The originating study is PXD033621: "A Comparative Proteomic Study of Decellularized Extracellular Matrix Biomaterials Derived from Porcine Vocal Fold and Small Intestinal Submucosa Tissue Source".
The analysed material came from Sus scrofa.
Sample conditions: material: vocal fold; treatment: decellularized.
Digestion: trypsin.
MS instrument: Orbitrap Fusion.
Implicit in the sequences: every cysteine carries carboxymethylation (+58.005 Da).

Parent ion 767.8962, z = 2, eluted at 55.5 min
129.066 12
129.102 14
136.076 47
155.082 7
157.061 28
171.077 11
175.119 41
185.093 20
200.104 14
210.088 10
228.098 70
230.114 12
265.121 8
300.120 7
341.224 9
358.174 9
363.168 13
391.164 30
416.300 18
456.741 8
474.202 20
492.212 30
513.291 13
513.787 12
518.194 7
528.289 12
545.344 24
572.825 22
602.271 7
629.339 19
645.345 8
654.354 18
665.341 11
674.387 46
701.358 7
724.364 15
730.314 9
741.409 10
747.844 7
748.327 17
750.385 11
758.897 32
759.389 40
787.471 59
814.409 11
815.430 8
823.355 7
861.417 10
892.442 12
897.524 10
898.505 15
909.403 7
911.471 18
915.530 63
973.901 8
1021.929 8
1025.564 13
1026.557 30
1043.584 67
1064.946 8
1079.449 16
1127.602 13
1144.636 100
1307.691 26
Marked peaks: 129.066 = a1 | 136.076 = imm(Y) | 157.061 = b1 | 175.119 = y1 | 200.104 = a2 | 210.088 = b2-H2O | 228.098 = b2 | 230.114 = int(TQ) | 265.121 = int(YT) | 358.174 = int(TQQ) | 363.168 = a3 | 391.164 = b3 | 416.300 = y3 | 474.202 = b4-H2O | 492.212 = b4 | 513.291 = y8-H2O 2+ | 513.787 = y8-NH3 2+ | 545.344 = y4 | 572.825 = y9 2+ | 645.345 = y10-H2O 2+ | 654.354 = y10 2+ | 674.387 = y5 | 730.314 = b6-H2O | 748.327 = b6 | 758.897 = prec-H2O 2+ | 759.389 = prec-NH3 2+ | 787.471 = y6 | 861.417 = b7 | 897.524 = y7-H2O | 898.505 = y7-NH3 | 915.530 = y7 | 1026.557 = y8-NH3 | 1043.584 = y8 | 1127.602 = y9-NH3 | 1144.636 = y9 | 1307.691 = y10
What it could be:
1. (+27.99)-QAYTQQIEELKR, 0.90
Mods: formylation on the N-terminus | Formula: C66H107N19O23 | Error: -0.6 ppm | Precursor neutral mass: 1533.778 Da